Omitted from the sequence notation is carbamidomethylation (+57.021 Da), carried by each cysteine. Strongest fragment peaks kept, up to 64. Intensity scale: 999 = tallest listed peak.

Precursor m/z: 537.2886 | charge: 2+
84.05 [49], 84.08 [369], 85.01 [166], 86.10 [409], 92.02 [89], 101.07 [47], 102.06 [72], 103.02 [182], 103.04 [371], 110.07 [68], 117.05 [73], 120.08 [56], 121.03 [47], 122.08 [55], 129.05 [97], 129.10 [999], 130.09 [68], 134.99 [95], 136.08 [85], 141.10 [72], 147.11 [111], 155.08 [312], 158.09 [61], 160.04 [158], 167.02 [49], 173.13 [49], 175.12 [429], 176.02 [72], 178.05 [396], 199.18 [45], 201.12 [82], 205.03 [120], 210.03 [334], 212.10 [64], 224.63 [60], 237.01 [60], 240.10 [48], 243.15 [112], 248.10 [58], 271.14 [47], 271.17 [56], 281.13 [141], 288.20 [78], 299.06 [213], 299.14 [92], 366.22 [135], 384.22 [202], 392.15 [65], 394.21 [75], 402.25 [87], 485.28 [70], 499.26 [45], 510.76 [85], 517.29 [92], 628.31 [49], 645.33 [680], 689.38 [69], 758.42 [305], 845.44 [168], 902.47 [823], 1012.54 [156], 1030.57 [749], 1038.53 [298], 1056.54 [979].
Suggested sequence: [+43.0058]-KGSLENNIR
Confidence in the match: 90%
Mods: carbamylation on the N-terminus
Formula: C43H76N16O16
Theoretical neutral mass: 1072.5625 Da
Precursor error: +0.1 ppm
Explained intensity: 32%
Bond coverage: 7 of 8
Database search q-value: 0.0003
Protein: Large ribosomal subunit protein uL16 (RPL10, P41805)
Protein positions: 203-211
Organism: Saccharomyces cerevisiae
Precursor neutral mass: 1072.563 Da
Order taken from the database: E5-N6
Peak annotations:
84.05 [49] (E-H2O immonium), 84.08 [369] (K-NH3 immonium), 85.01 [166] (?), 86.10 [409] (L/I immonium), 92.02 [89] (?), 101.07 [47] (?), 102.06 [72] (E immonium), 103.02 [182] (?), 103.04 [371] (?), 110.07 [68] (?), 117.05 [73] (?), 120.08 [56] (?), 121.03 [47] (?), 122.08 [55] (?), 129.05 [97] (?), 129.10 [999] (?), 130.09 [68] (?), 134.99 [95] (?), 136.08 [85] (?), 141.10 [72] (?), 147.11 [111] (?), 155.08 [312] (?), 158.09 [61] (y1-NH3), 160.04 [158] (?), 167.02 [49] (?), 173.13 [49] (?), 175.12 [429] (y1), 176.02 [72] (?), 178.05 [396] (?), 199.18 [45] (?), 201.12 [82] (?), 205.03 [120] (?), 210.03 [334] (?), 212.10 [64] (b2-NH3), 224.63 [60] (?), 237.01 [60] (?), 240.10 [48] (?), 243.15 [112] (?), 248.10 [58] (?), 271.14 [47] (?), 271.17 [56] (y2-NH3), 281.13 [141] (?), 288.20 [78] (y2), 299.06 [213] (?), 299.14 [92] (b3-NH3), 366.22 [135] (?), 384.22 [202] (?), 392.15 [65] (?), 394.21 [75] (?), 402.25 [87] (y3), 485.28 [70] (?), 499.26 [45] (y4-NH3), 510.76 [85] (?), 517.29 [92] (?), 628.31 [49] (y5-NH3), 645.33 [680] (y5), 689.38 [69] (?), 758.42 [305] (y6), 845.44 [168] (y7), 902.47 [823] (y8), 1012.54 [156] (?), 1030.57 [749] (?), 1038.53 [298] (?), 1056.54 [979] (?).

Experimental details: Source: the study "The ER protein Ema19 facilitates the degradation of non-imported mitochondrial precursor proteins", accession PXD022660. Species listed for the study: Chlamydomonas reinhardtii and Saccharomyces cerevisiae. Conditions of this sample: material: cell lysate; medium: full medium with 2% glucose; extract: GFP-Trap co-immunoprecipitation, on-bead tryptic digest. Enzymatic digestion was performed using trypsin. Instrument of acquisition: Q Exactive HF. Fragment m/z values are singly charged equivalents where a charge could be assigned, and as recorded otherwise.